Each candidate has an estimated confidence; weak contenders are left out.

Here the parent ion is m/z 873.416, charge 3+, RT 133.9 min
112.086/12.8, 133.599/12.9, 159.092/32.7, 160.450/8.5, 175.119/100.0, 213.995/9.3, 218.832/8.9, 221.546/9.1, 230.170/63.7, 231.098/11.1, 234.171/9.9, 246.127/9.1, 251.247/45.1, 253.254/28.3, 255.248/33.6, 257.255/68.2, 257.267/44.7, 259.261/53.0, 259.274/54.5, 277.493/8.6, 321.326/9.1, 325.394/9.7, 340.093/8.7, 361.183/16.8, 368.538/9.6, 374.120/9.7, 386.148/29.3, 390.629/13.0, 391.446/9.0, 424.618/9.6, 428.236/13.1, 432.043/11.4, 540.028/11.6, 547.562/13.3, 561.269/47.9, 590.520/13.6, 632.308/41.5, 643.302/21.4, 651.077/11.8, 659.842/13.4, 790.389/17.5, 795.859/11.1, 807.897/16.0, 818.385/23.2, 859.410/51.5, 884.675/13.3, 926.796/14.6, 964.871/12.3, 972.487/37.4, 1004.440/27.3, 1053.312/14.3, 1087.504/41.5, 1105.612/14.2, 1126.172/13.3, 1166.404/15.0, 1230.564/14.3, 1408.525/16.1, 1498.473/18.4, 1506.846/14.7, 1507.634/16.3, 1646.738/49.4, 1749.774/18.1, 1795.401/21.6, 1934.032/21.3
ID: [+229.1629]-TDDAWADEERIDIPQC[+57.0215]IADR
Reliability: very likely, 90%
PTMs: a TMT 6/10/11-plex tag on the N-terminus and carbamidomethylation on C16
Chemical formula: C107[13C]4H173N30[15N]O40S
Calculated mass: 2617.2281 Da
Cleavages seen: 9 of 19
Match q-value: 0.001
Measured neutral mass: 2617.226 Da
Fragment annotation: 112.086 = Imm-R-NH3, 159.092 = Imm-W, 175.119 = y1, 230.170 = whole tag, 361.183 = y3, 374.120 = int(DEE), 386.148 = int(PQC[+57.0215]), 428.236 = b2-H2O, 561.269 = b3, 632.308 = b4, 790.389 = a5, 807.897 = y13^2, 818.385 = b5, 859.410 = y7, 972.487 = y8, 1004.440 = b7, 1087.504 = y9, 1646.738 = b12

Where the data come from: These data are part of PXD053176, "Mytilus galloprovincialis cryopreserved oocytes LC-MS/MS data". The biological source of the sample is Mytilus galloprovincialis. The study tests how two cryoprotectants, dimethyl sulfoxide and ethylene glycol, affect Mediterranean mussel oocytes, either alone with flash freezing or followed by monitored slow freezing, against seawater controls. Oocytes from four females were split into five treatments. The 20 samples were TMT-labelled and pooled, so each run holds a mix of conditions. Sample details: material: oocytes; multiplexed conditions: seawater control, DMSO 1.5 M, ethylene glycol 1.5 M, each cryoprotectant with flash freezing or monitored slow freezing; fraction: 1. The protease here was trypsin. These spectra were measured on LTQ Orbitrap Elite.